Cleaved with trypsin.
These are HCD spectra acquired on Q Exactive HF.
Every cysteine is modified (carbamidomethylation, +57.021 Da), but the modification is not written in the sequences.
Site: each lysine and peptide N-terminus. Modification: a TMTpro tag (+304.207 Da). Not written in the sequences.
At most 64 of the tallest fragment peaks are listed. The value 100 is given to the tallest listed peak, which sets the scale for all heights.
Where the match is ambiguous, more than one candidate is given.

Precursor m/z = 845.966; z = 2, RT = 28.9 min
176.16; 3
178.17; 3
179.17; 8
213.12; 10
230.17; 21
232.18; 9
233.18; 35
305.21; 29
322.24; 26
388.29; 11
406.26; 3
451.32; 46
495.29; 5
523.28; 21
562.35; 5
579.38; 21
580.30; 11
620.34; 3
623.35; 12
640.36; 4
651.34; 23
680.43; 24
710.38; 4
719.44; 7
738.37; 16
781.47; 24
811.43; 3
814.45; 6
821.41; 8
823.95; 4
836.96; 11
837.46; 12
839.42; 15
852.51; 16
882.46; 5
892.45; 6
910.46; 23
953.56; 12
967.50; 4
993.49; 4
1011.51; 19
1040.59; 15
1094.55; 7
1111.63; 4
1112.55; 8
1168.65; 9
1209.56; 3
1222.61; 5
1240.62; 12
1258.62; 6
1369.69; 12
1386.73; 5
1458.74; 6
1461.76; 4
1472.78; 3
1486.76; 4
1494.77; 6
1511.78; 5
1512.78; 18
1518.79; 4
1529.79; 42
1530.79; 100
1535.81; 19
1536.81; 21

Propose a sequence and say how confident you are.
* W[Dioxidation]GASTATTQK, fairly high

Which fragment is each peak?
ion	m/z
y1	451.32
tag ion	305.21
y4	781.47
y3	680.43
b6	910.46
b3	651.34
y2	579.38
b1	523.28
b7	1011.51
y5	852.51
b4	738.37
y7	1040.59
b5	839.42
b9	1240.62
p-NH3²⁺	837.46
y6	953.56
a3	623.35
b2	580.30
p-H2O²⁺	836.96
y9	1168.65
b8	1112.55
b5-H2O	821.41
b8-H2O	1094.55
b6-H2O	892.45
b9-H2O	1222.61
a1	495.29
a6	882.46
y2-NH3	562.35
y8	1111.63
a4	710.38
b7-H2O	993.49
a5	811.43